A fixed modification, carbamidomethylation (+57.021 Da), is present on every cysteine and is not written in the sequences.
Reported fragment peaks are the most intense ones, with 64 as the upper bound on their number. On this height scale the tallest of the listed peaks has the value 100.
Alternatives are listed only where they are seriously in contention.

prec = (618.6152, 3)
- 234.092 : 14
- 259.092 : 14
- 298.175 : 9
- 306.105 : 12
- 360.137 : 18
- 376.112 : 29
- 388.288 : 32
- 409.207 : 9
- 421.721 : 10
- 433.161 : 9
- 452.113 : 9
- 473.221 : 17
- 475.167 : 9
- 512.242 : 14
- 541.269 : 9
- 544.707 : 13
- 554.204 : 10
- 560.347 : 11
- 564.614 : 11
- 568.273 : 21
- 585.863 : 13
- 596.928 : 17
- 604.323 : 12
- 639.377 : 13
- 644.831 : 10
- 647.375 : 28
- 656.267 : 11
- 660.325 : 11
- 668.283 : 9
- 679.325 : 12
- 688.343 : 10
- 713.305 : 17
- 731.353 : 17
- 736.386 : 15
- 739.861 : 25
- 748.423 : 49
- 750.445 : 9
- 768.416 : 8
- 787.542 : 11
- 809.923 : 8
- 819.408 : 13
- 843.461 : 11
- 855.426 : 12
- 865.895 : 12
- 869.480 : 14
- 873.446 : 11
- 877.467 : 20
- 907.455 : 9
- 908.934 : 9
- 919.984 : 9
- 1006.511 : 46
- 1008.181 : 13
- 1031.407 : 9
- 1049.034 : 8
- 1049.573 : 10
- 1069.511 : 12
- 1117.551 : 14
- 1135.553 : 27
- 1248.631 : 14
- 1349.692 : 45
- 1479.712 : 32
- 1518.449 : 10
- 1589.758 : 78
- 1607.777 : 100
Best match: DMEETIEEETSGDLKK (confidence 99%)
Mods: none; Molecular formula: C75H124N18O34S; Calculated monoisotopic mass: 1852.8248 Da; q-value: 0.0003; Organism: Mus musculus
Peaks accounted for: 259.092 EE internal | 376.112 b3 | 388.288 y3 | 560.347 y5 | 568.273 y10^2 | 647.375 y6 | 731.353 y13-NH3^2 | 739.861 y13^2 | 748.423 y7 | 877.467 y8 | 1006.511 y9 | 1117.551 y10-H2O | 1135.553 y10 | 1248.631 y11 | 1349.692 y12 | 1589.758 y14-H2O | 1607.777 y14

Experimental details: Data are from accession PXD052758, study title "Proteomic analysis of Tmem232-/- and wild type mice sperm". The origin of the sample is Mus musculus. Sample details: material: sperm from caudal epididymis; time: 8 weeks old; multiplexed genotypes: Tmem232 knockout and wild type. Digestion was done with trypsin. MS used: timsTOF Pro. Peaks come from MaxQuant's processed lists, in which most multiply charged fragments are given as 1+.